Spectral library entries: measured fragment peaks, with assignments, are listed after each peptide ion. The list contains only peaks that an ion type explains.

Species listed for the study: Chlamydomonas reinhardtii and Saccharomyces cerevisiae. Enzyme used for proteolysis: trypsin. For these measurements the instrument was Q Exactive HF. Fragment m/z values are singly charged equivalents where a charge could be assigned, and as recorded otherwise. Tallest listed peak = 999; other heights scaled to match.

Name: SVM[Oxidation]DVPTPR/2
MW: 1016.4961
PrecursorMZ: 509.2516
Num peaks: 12
72.082 434 imm(V)
159.113 719 a2
175.119 386 y1
187.110 222 b2
334.144 119 b3
362.139 239 internal VM[Oxidation]D
452.261 120 y4-H2O
470.273 999 y4
569.340 281 y5
684.367 287 y6
767.401 192 y7-CH4SO
831.402 132 y7
How sure: 0.90